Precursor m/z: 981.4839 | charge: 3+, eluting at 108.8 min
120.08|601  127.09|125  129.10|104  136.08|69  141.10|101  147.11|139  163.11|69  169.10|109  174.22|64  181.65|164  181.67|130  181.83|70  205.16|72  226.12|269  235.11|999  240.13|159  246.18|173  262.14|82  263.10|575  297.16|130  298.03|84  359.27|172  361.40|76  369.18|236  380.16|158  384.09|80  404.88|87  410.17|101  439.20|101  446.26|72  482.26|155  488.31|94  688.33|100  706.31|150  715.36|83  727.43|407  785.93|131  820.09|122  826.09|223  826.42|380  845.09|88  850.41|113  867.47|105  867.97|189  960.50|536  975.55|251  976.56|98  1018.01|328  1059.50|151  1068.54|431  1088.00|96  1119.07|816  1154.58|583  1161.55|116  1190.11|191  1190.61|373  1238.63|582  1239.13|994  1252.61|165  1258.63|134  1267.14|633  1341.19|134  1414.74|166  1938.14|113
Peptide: DFFGPAATTDWYRPVAGDFTPAAEIVK (0.99)
PTMs: none
Molecular formula: C138H196N32O40
Monoisotopic mass: 2941.4287 Da
From protein: Heat shock protein Hsp (Heat-stress-induced ribosome-binding protein A) (hsp, O53673)
Protein positions: 23-49
Precursor neutral mass: 2941.430 Da
Identified fragments: 235.11 is a2; 1239.13 is y23^2+ isotope; 1119.07 is y20^2+; 1267.14 is y24^2+; 120.08 is imm F; 1154.58 is y21^2+; 1238.63 is y23^2+; 263.10 is b2; 960.50 is y17^2+; 1068.54 is y19^2+; 727.43 is y7; 1190.61 is y22^2+ isotope; 1018.01 is y18^2+; 226.12 is internal GPA; 975.55 is y9; 369.18 is internal PAAE; 1190.11 is y22^2+; 867.97 is y16^2+ isotope; 246.18 is y2; 359.27 is y3; 1414.74 is y14; 240.13 is internal PAA; 706.31 is b7; 147.11 is y1; 1258.63 is y24-NH3^2+; 785.93 is y15^2+; 297.16 is internal GPAA; 169.10 is internal PA; 867.47 is y16^2+; 129.10 is y1-H2O; 410.17 is b3; 141.10 is internal PA-CO; 488.31 is y4; 845.09 is y24^3+; 136.08 is imm Y

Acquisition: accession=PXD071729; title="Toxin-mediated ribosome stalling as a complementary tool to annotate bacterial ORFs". The biological material was derived from Mycobacterium tuberculosis H37Rv. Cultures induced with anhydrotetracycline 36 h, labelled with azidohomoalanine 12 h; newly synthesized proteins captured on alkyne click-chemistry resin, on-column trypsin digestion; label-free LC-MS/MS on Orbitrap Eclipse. Proteolysis was carried out with trypsin. What were the spectra measured on? Orbitrap Eclipse.